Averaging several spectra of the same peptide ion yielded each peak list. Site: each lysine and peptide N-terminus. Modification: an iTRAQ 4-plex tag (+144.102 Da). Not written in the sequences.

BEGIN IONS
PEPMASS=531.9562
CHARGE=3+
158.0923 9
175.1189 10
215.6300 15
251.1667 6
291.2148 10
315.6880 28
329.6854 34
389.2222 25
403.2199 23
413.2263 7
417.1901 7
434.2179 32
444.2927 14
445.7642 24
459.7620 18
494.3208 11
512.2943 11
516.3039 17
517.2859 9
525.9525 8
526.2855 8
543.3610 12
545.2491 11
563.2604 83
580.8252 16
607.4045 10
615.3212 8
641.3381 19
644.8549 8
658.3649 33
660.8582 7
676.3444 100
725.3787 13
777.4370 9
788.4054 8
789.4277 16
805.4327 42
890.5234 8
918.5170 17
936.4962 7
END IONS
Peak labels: 175.1189 y1+ +R, 434.2179 y3+ +QM, 563.2604 y4+ +E, 676.3444 y5+ +L, 789.4277 y6+ +I, 936.4962 y7+ +F, 660.8582 y10++ +RVE, 215.6300 b2++ +ER, 658.3649 b4+ +VE, 329.6854 b4++, 805.4327 b5+ +F, 403.2199 b5++, 918.5170 b6+ +I, 459.7620 b6++, 516.3039 b7++ +L, 580.8252 b8++ +E, 644.8549 b9++ +Q, 158.0923 y1-NH3+, 417.1901 y3-NH3+, 545.2491 y4-H2O+, 413.2263 b2-NH3+, 512.2943 b3-NH3+, 641.3381 b4-NH3+, 788.4054 b5-NH3+, 777.4370 a5+, 890.5234 a6+, 525.9525 p-H2O+++, 526.2855 p-NH3+++
Call: ERVEFILEQMR, probability 99%
Mods: only the fixed ones | Theoretical neutral mass: 1592.8466 Da | Explained intensity: 77% | Bonds covered: 9 of 10 | Residues the ladder does not order: V3-E4

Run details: Organism of origin: Plasmodium falciparum. Peptide fragmentation: HCD.